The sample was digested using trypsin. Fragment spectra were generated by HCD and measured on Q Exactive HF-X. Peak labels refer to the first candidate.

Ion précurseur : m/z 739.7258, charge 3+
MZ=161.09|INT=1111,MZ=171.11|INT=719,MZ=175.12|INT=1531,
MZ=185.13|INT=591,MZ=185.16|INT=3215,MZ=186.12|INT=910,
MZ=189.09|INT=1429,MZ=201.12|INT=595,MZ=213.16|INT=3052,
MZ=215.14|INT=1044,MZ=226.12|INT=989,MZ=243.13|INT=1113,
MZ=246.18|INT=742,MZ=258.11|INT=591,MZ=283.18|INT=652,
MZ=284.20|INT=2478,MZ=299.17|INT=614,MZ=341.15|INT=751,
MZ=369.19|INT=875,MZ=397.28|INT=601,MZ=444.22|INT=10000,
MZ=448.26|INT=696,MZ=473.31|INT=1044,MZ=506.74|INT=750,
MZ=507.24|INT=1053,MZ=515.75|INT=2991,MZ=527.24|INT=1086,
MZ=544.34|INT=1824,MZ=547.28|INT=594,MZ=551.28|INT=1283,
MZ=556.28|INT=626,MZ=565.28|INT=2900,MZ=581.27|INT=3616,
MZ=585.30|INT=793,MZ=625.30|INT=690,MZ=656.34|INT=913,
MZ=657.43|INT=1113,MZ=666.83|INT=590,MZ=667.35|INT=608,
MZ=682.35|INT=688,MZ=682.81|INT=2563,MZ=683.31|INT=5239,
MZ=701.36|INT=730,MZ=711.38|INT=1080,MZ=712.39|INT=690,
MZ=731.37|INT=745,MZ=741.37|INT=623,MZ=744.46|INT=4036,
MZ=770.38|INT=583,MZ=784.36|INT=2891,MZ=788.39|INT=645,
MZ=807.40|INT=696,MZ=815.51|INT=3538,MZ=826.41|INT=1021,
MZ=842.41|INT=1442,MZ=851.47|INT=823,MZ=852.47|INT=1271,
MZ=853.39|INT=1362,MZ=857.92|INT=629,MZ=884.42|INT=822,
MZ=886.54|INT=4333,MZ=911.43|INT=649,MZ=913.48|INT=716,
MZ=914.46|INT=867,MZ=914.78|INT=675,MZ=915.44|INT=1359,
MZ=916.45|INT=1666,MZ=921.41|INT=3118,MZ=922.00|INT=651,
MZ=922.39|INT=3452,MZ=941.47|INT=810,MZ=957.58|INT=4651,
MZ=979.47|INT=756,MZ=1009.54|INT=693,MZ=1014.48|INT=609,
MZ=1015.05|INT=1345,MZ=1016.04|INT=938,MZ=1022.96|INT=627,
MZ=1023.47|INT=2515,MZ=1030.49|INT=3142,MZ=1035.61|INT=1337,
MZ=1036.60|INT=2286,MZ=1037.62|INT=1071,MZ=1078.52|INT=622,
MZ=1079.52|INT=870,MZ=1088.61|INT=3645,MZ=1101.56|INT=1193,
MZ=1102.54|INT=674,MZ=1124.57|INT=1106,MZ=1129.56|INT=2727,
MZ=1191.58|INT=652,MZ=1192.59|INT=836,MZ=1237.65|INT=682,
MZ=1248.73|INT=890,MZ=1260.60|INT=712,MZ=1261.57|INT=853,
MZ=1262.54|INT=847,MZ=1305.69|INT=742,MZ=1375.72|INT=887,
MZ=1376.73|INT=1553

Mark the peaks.
246.18 [y2 +VK], 473.31 [y4 +NI], 544.34 [y5 +A], 657.43 [y6 +I], 744.46 [y7 +S], 815.51 [y8 +A], 886.54 [y9 +A], 957.58 [y10 +A], 1088.61 [y11 +M], 922.00 [y18^2], 1015.05 [y20^2 +GE], 189.09 [b2 +ST], 701.36 [b7], 788.39 [b8 +S], 916.45 [b9 +Q], 1030.49 [b10 +N], 515.75 [b10^2], 1129.56 [b11 +V], 565.28 [b11^2], 1260.60 [b12 +M], 527.24 [b6-H2O], 770.38 [b8-H2O], 506.74 [b10-H2O^2], 507.24 [b10-NH3^2], 556.28 [b11-H2O^2], 161.09 [a2], 258.11 [GEA internal], 299.17 [IAN internal]

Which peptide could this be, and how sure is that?
STGEAVRSQNVMAAASIANIVK
Conf.: very high
Runners-up: none in contention
Looks chimeric with: LVALLLARQPGDPGADPRDPDPGADPGDR, charge 4, m/z 738.63; its peaks: 175.12 [y1], 213.16 [b2], 284.20 [b3], 397.28 [b4], 444.22 [y4], 784.36 [y8]